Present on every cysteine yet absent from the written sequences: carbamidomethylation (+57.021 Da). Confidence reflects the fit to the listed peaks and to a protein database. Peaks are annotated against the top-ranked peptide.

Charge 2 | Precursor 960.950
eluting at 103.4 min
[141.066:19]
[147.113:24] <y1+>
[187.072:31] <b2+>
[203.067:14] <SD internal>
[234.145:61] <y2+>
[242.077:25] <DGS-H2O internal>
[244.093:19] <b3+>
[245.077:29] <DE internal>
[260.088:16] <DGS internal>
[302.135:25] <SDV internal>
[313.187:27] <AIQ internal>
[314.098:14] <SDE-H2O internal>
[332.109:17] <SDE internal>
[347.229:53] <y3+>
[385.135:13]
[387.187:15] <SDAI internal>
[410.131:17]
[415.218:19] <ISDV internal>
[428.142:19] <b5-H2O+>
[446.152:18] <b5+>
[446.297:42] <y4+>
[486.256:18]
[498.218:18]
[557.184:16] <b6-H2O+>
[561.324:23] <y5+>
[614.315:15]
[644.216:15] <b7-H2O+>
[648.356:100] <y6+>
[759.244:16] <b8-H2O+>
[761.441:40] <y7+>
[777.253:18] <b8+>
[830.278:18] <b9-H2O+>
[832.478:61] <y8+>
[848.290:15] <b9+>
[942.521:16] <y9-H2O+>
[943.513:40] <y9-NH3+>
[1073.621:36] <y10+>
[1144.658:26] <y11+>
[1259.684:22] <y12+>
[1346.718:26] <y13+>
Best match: ADGSDESDAIQAISDVLSK (good)
Modifications: none
Elemental formula: C78H129N21O35
Share of listed intensity explained: 90%
Bonds covered: 15 of 18
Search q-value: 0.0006
Residues whose order the peaks leave open: A1-D2, S4-D5, I10-Q11

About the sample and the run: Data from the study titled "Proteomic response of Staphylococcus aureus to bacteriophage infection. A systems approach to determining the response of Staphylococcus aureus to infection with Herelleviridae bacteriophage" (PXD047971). Biological source: Staphylococcus aureus. Cells were lysed with lysostaphin and deoxycholate, reduced with TCEP, alkylated with chloroacetamide, precipitated with chloroform-methanol, digested with trypsin and desalted on C18. Analysis was by nanoLC reversed-phase C18 on a Q Exactive HF-X with nano-ESI. The sample: strain: SA191REV (sequence type 239); material: cells; medium: LB. The digest was prepared with trypsin.